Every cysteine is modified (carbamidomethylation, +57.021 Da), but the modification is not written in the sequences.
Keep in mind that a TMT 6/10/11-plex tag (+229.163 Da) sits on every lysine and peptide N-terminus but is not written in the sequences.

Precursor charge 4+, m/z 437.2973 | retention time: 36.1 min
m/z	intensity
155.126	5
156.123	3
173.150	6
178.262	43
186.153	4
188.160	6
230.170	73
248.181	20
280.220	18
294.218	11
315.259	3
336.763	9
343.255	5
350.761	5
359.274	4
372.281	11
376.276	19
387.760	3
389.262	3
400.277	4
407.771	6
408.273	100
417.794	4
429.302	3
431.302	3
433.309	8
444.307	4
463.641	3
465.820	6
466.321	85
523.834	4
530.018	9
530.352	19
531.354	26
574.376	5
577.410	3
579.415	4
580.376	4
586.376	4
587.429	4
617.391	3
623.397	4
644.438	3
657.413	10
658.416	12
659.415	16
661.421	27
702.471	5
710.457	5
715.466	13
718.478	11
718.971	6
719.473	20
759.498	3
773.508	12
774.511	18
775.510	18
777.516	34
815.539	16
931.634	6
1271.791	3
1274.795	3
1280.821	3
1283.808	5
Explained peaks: 376.276: y1 | 417.794: y3^2 | 931.634: y4 | 466.321: y4^2 | 523.834: y5^2 | 580.376: y6^2 | 587.429: b1 | 294.218: b1^2 | 350.761: b2^2 | 815.539: b3 | 408.273: b3^2 | 230.170: whole tag
Likeliest peptide: KLDPTKK (0.99)
Molecular formula: C69[13C]16H148N14[15N]4O19 | Error: +0.8 ppm | Share of listed intensity explained: 41% | Protein match: Nucleolar protein 1 (Nop2, G3GUM9) | Residues: 4-10 | Precursor neutral mass: 1745.160 Da | Order not fixed by the main ion series: T5-K6

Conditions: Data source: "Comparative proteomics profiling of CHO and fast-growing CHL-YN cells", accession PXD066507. The sample comes from Cricetulus griseus. Conditions of this sample: tmt channels: CHO-K1-IgG cells, CHL-YN-IgG cells, lung tissue (triplicates); fraction: 23. The digestion used trypsin. Instrument: Orbitrap Fusion Lumos; fragmentation: HCD.